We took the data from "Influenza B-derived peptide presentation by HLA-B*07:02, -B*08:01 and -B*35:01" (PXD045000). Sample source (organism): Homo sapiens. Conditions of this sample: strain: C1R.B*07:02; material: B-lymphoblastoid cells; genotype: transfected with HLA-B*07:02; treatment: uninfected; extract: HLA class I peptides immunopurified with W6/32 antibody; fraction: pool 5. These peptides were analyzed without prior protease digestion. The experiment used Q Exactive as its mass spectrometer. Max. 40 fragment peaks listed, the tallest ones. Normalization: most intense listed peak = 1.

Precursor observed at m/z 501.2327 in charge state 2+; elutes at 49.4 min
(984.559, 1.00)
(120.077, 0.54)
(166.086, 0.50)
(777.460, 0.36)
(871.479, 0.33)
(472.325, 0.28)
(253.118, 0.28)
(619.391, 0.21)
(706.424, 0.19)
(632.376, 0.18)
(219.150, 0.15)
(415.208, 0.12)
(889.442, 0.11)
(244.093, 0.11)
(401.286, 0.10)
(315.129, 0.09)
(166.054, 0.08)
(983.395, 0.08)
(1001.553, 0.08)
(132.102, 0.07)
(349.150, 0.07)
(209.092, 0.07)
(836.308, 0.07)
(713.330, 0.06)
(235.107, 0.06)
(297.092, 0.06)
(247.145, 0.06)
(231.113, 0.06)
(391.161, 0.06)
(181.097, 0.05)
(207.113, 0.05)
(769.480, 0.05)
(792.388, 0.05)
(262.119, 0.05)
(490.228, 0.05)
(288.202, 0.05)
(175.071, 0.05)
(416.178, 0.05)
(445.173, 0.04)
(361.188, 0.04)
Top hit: VFNEATSSF (0.99)
Backbone bonds with an ion: 5 of 8
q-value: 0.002
Source protein: TATA-binding protein-associated factor 172 (BTAF1, O14981)
Species: Homo sapiens
Observed mass: 1000.451 Da
Order taken from the database: V1-F2, A5-S7
Fragment ions: 166.086 -> y1, 219.150 -> a2, 235.107 -> y2-H2O, 247.145 -> b2, 253.118 -> y2, 361.188 -> b3, 490.228 -> b4
Probably mixed in: QPASFAIRL [z=2] - 132.102 -> y1, 288.202 -> y2, 401.286 -> y3, 472.325 -> y4, 619.391 -> y5, 706.424 -> y6, 777.460 -> y7, 871.479 -> b8